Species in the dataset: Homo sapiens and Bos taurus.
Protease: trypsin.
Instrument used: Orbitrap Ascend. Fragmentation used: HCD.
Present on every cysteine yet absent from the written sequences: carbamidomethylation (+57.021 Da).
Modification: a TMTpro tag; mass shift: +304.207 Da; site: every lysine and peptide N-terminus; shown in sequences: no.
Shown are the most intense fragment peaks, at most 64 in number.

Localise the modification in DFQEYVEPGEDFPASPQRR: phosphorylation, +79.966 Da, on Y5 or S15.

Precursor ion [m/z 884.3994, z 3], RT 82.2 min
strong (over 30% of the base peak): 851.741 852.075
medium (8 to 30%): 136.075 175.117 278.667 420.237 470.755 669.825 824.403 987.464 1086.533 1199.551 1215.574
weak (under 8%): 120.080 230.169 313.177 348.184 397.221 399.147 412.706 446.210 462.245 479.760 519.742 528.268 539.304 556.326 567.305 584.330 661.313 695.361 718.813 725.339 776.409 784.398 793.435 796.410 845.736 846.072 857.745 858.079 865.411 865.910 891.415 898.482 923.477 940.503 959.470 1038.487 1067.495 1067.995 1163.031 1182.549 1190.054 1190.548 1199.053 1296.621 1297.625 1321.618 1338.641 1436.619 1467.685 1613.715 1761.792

The signal assigned to b5 at 987.464, b6 at 1086.533 and b7 at 1215.574 is compatible with S15 and not with Y5. The modification sits at S15, so the peptide is DFQEYVEPGEDFPAS[Phospho]PQRR.

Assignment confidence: 99%
Fragment assignments:
175.12  y1
556.33  y4
278.67  y4^2+
891.42  y7
446.21  y7^2+
1038.49  y8
519.74  y8^2+
1436.62  y12
718.81  y12^2+
420.24  b1
567.31  b2
695.36  b3
824.40  b4
987.46  b5
1086.53  b6
1215.57  b7
1613.72  b11
539.30  y4-NH3
313.18  y5-H3PO4^2+
793.44  y7-H3PO4
397.22  y7-H3PO4^2+
940.50  y8-H3PO4
470.76  y8-H3PO4^2+
528.27  y9-H3PO4^2+
1338.64  y12-H3PO4
669.83  y12-H3PO4^2+
1467.69  y13-H3PO4
865.41  y15-H3PO4^2+
1067.50  y18-H3PO4^2+
1190.05  b18-H3PO4^2+
796.41  a4
959.47  a5
851.74  precursor-H3PO4^3+
399.15  internal PGED
120.08  imm F
136.08  imm Y
852.08  precursor-H3PO4^3+ isotope
865.91  y15-H3PO4^2+ isotope
1068.00  y18-H3PO4^2+ isotope